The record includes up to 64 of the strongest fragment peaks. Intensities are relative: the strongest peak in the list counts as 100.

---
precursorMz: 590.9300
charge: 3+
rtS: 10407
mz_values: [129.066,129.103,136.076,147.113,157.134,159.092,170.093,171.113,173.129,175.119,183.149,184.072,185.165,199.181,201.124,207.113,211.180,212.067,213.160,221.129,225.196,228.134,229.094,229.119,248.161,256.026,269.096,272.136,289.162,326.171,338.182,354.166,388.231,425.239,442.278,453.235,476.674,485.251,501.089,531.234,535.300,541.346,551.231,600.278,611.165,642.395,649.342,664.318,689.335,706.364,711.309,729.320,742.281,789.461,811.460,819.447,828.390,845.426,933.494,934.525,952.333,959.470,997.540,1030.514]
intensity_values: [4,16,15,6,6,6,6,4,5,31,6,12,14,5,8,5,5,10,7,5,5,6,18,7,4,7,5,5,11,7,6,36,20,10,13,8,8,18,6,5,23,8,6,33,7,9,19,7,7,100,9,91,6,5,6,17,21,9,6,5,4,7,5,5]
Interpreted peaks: 175.12 [y1], 289.16 [y2], 388.23 [y3], 535.30 [y4], 649.34 [y5], 706.36 [y6], 819.45 [y7], 933.49 [y8], 229.09 [b2], 611.17 [b5], 952.33 [b8], 272.14 [y2-17], 689.34 [y6-17], 1030.51 [y9-17], 212.07 [b2-17]
Shortlist:
* NNSELLNNLGNFVNR, carrying an iron(III) ion in place of three protons (+52.911 Da) at an undetermined site - very likely

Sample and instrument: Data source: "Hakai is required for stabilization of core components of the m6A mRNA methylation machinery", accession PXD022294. The sample under study is from Drosophila melanogaster. Sample details: strain: S2R+; material: cells; genotype: control knockdown (lacZ dsRNA). Protein digestion was performed with trypsin. The measurements used Q Exactive Plus as the mass spectrometer and HCD for fragmentation.